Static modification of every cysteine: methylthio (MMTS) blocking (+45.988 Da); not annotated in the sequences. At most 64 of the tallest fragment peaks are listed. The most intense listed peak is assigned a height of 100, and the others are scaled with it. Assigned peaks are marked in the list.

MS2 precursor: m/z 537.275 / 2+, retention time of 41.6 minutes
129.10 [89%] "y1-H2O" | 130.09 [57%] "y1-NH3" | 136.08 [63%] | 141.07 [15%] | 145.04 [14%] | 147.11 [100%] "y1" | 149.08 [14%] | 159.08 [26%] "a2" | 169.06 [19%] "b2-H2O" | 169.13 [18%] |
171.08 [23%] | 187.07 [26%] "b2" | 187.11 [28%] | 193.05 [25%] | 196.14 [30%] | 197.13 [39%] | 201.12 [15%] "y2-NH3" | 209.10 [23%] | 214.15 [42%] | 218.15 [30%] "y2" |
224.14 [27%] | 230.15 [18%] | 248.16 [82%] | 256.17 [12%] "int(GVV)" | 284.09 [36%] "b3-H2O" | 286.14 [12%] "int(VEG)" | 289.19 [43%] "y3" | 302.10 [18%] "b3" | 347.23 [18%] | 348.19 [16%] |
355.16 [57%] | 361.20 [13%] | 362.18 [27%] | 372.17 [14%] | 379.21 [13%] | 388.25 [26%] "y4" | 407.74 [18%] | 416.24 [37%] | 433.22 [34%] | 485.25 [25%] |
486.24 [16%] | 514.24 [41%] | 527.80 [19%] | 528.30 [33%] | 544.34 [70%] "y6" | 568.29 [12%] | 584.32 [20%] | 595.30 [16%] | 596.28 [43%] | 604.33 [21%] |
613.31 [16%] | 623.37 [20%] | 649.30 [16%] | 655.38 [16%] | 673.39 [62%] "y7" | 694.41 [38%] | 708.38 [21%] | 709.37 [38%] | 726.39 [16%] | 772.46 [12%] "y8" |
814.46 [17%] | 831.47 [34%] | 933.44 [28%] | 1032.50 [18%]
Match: EGDVEGVVAAK - 99%
PTMs: none | Theoretical neutral mass: 1072.5401 Da | Intensity explained: 35% | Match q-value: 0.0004 | Protein match: Major facilitator superfamily (MFS) profile domain-containing protein (AXG93_215s1190, A0A176W2M8) | Peptide ends: one end was not made by the enzyme

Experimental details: Sampled organism(s): Marchantia polymorpha. Proteins were cut into peptides with trypsin. Fragmentation by HCD; spectra measured on Orbitrap Exploris 480.